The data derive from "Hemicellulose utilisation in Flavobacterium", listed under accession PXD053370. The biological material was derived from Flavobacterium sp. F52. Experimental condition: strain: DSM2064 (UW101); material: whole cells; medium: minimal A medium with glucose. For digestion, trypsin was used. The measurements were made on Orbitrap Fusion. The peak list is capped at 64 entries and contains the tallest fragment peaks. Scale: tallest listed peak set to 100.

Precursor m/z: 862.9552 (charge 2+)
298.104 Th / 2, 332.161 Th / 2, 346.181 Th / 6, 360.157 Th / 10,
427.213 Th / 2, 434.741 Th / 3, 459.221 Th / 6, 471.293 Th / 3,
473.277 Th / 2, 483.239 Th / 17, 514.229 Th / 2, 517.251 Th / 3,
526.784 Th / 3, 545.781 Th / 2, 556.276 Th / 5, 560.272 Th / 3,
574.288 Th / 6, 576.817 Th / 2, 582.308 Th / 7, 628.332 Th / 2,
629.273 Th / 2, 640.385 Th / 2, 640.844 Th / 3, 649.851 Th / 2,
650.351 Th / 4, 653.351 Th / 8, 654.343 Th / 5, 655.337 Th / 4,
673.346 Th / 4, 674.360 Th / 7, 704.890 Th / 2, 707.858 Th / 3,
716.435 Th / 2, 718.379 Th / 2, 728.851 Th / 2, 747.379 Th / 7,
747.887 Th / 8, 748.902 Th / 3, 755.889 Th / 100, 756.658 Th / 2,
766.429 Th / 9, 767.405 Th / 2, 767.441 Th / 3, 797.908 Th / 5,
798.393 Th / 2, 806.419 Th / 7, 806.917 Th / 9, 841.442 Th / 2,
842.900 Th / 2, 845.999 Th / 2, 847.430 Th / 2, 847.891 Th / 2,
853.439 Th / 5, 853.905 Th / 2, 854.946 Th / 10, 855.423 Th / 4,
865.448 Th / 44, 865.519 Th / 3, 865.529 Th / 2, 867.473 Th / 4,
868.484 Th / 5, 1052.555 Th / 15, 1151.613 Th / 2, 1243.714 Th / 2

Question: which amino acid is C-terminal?
Arginine, symbol R.

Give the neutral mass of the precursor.
The neutral mass is 1723.896 Da, from (m/z − 1.00728) × 2.

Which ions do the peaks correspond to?
mz,ion
346.181,y3
360.157,int. PDF
427.213,b4
459.221,int. PDFV
483.239,y4
526.784,y10^2
556.276,b5-18
574.288,b5
582.308,y5
640.844,y12-18^2
649.851,y12^2
653.351,y6
655.337,b6-18
673.346,b6
747.379,b14^2
747.887,b14^2 iso1
755.889,y14^2
766.429,y7
797.908,y15-17^2
806.419,y15^2
806.917,y15^2 iso1
867.473,y8
1052.555,y10
1151.613,y11

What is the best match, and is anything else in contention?
ITPDFVGQTIAVHNGR
P(correct): 99%

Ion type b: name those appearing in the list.
b4, b5, b6 and b14.